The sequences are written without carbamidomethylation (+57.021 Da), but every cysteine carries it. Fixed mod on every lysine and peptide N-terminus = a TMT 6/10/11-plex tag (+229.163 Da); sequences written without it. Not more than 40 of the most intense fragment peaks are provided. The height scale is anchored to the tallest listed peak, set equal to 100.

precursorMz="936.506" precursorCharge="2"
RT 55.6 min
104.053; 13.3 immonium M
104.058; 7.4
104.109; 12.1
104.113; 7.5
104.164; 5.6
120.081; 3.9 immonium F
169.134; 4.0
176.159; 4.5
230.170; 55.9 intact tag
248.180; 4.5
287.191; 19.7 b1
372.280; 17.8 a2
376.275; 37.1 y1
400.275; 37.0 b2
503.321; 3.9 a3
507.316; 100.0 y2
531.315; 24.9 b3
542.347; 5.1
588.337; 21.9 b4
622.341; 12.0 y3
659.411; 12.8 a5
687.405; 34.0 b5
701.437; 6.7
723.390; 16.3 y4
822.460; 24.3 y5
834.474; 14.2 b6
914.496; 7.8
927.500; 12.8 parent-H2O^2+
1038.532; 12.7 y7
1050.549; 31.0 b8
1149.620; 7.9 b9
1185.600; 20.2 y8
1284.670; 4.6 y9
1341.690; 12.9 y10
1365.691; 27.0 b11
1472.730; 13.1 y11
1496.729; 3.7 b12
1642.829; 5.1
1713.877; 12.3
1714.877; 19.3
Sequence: GIMGVFTDVTDMK
How sure: 99%
Mods: only the fixed ones
Calculated mass: 1870.9938 Da
Explained intensity: 85%
Bond coverage: 11 of 12
Source protein: histidine kinase (DQK91_03960, A0A6P1ZL53)
Protein positions: 255-267
Taxon: Oceanidesulfovibrio marinus

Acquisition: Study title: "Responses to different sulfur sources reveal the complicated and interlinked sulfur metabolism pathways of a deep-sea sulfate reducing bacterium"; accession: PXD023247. Species: Oceanidesulfovibrio marinus. Sample conditions: run type: fraction series; strain: CS1; material: cells. The protease used was trypsin. Precursors were fragmented using HCD; instrument: Q Exactive Plus.